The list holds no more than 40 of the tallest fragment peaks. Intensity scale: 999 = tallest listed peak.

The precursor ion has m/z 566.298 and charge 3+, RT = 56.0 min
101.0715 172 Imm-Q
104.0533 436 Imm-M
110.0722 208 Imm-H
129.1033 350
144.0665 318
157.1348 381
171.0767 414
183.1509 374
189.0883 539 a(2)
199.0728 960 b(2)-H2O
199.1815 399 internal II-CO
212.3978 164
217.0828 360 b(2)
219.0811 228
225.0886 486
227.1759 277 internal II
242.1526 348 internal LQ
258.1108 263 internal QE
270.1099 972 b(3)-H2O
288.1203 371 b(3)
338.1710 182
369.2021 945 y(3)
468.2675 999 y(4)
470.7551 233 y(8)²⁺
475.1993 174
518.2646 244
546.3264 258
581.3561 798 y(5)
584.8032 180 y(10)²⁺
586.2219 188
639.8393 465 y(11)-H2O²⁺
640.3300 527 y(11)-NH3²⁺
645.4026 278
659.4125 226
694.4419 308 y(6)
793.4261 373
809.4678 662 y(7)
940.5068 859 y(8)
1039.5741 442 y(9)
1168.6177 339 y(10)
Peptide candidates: {"DTALQEVMDIIVGHR": 0.99}
PTMs: none
Elemental formula: C72H121N21O24S
Theoretical neutral mass: 1695.8614 Da
Intensity explained: 72%
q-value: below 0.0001
Protein match: PolyA polymerase family protein (DVU_1653, Q72BI3)
Location: 398-412
Order not fixed by the main ion series: D1-T2, L4-Q5, G13-R15

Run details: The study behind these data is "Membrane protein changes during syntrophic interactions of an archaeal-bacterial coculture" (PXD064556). Organisms in this study: Nitratidesulfovibrio vulgaris str. Hildenborough and Methanococcus maripaludis S2. Sample conditions: material: whole cells; medium: CCMA medium, anaerobic, 37 °C; time: stationary phase. For digestion, trypsin was used. Mass spectrometer: Orbitrap Exploris 480. Fragmentation method: HCD.